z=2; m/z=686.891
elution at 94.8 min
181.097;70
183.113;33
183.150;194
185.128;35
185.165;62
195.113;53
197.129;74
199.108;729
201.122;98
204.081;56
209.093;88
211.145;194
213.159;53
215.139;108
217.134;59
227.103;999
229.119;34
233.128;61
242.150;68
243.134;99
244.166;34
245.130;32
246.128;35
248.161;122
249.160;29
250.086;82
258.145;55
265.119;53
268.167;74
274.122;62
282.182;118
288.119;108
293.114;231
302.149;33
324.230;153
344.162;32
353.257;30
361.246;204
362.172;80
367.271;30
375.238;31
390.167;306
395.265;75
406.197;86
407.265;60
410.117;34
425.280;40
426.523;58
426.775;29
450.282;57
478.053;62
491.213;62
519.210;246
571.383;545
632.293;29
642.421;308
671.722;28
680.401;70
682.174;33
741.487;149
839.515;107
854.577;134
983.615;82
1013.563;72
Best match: (+26)-EAYELVAPILTK - probable
Modifications: an acetaldehyde adduct on the N-terminus; Monoisotopic mass: 1371.7650 Da; Backbone bonds with an ion: 8 of 11; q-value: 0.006; Order taken from the database: E1-A2, P8-I9, T11-K12
Interpreted peaks: {"248.161": "y2 +TK", "361.246": "y3 +L", "571.383": "y5 +PI", "642.421": "y6 +A", "741.487": "y7 +V", "854.577": "y8 +L", "983.615": "y9 +E", "227.103": "b2 +(+26)-EA", "390.167": "b3 +Y", "519.210": "b4 +E", "632.293": "b5 +L", "209.093": "b2-H2O", "199.108": "a2", "362.172": "a3", "491.213": "a4", "183.150": "internal PI-CO", "185.165": "internal LV-CO", "197.129": "internal LT-H2O", "211.145": "internal PI", "213.159": "internal LV", "215.139": "internal LT", "243.134": "internal EL", "265.119": "internal YE-CO", "268.167": "internal VAP", "282.182": "internal API", "293.114": "internal YE", "324.230": "internal PIL", "395.265": "internal APIL", "406.197": "internal YEL", "425.280": "internal PILT"}

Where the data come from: Sample conditions: organism: Escherichia coli prey with Bdellovibrio bacteriovorus predator; strain: B. bacteriovorus HD100 Δbd0875 on E. coli S17-1; material: empty bdelloplasts enriched by Percoll gradient; genotype: predator deletion of bd0875 (MIDAS adhesin). Digest: trypsin. Instrument used: Q Exactive. Fragmentation used: HCD.